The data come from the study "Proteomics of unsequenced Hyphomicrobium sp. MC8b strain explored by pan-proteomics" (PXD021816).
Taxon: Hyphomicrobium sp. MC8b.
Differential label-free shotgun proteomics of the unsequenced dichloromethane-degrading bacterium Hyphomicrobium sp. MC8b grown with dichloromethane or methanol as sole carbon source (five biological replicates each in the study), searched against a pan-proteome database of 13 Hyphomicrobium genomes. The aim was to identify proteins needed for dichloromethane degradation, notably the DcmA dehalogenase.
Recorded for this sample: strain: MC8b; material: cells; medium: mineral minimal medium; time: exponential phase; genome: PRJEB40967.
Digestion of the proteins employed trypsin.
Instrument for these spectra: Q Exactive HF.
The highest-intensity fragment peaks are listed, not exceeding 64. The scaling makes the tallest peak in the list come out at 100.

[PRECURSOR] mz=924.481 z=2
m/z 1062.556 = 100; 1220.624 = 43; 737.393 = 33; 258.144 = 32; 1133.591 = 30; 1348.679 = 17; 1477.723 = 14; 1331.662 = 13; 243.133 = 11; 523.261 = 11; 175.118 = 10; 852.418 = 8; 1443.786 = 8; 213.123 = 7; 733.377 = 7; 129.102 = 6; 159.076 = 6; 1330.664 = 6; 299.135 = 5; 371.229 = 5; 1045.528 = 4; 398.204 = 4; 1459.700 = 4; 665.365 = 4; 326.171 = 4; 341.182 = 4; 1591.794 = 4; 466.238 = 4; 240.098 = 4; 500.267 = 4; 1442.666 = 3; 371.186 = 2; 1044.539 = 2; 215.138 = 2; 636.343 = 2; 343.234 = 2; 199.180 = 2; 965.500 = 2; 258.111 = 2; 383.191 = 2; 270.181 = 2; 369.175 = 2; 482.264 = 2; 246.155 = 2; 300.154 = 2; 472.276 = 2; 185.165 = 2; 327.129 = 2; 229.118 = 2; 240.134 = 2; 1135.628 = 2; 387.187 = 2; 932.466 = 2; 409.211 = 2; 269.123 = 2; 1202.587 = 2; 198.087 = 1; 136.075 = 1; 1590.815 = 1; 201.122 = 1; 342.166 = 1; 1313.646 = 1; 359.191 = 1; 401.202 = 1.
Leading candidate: TGVLEQSAPLDTIGGYAR
Match confidence: almost certain
Elemental formula: C80H130N22O28; Intensity explained: 82%; Bond coverage: 15 of 17; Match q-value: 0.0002; Neutral mass: 1846.947 Da
Fragment matches: 136.075 (immonium Y), 159.076 (b2+), 175.118 (y1+), 201.122 (int(LD-CO)), 215.138 (int(TI)), 229.118 (int(LD)), 240.134 (b3-H2O+), 243.133 (int(LE)), 246.155 (y2+), 258.144 (b3+), 270.181 (int(GVL)), 326.171 (int(PLD)), 343.234 (a4+), 371.229 (b4+), 387.187 (int(DTIG)), 466.238 (y4+), 472.276 (a5+), 482.264 (b5-H2O+), 500.267 (b5+), 523.261 (y5+), 636.343 (y6+), 737.393 (y7+), 852.418 (y8+), 965.500 (y9+), 1044.539 (y10-H2O+), 1045.528 (y10-NH3+), 1062.556 (y10+), 1133.591 (y11+), 1220.624 (y12+), 1330.664 (y13-H2O+), 1331.662 (y13-NH3+), 1348.679 (y13+), 1459.700 (y14-H2O+), 1477.723 (y14+), 1590.815 (y15+)